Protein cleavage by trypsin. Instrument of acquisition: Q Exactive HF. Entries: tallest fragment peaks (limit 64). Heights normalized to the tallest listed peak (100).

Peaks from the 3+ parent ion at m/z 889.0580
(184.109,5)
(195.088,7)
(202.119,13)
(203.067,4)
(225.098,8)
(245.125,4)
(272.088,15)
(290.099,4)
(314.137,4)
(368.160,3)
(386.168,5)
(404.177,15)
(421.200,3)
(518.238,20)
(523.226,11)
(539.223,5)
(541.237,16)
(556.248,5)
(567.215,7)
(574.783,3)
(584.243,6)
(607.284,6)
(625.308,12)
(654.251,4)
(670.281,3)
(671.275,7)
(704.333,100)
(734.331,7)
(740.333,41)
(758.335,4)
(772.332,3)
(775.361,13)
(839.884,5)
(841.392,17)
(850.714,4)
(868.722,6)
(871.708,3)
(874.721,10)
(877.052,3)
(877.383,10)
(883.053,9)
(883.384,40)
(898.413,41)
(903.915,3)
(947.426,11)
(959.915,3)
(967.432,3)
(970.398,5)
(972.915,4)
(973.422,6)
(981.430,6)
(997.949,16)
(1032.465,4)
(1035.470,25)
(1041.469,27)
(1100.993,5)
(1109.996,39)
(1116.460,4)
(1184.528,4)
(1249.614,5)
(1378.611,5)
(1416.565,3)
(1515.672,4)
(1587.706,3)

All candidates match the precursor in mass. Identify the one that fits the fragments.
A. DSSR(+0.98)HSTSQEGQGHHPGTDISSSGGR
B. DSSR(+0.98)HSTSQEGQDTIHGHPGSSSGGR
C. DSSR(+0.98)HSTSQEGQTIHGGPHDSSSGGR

DSSR(+0.98)HSTSQEGQDTIHGHPGSSSGGR, candidate B. The number of matched b and y ions is 13 for A, 25 for B and 15 for C.

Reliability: strong
Peak labels:
| m/z | ion |
|---|---|
| 195.088 | internal HG |
| 203.067 | b2 |
| 225.098 | internal HS |
| 245.125 | internal SR(+0.98) |
| 272.088 | b3-H2O |
| 290.099 | b3 |
| 404.177 | internal STSQ |
| 421.200 | y9²⁺ |
| 518.238 | y11²⁺ |
| 556.248 | a5 |
| 567.215 | b5-NH3 |
| 574.783 | y12²⁺ |
| 584.243 | b5 |
| 607.284 | y7 |
| 625.308 | y13²⁺ |
| 654.251 | b6-NH3 |
| 671.275 | b6 |
| 704.333 | y8 |
| 772.332 | b7 |
| 775.361 | y16²⁺ |
| 839.884 | y17²⁺ |
| 841.392 | y9 |
| 850.714 | y25³⁺ |
| 883.053 | prec-H2O³⁺ |
| 883.384 | prec-NH3³⁺ |
| 898.413 | y10 |
| 903.915 | y18²⁺ |
| 947.426 | y19²⁺ |
| 970.398 | b9-NH3 |
| 972.915 | b18-NH3²⁺ |
| 973.422 | b18-NH3²⁺ isotope |
| 981.430 | b18²⁺ |
| 997.949 | y20²⁺ |
| 1032.465 | y21-H2O²⁺ |
| 1035.470 | y11 |
| 1041.469 | y21²⁺ |
| 1100.993 | y22-H2O²⁺ |
| 1109.996 | y22²⁺ |
| 1116.460 | b10 |
| 1249.614 | y13 |
| 1416.565 | b13 |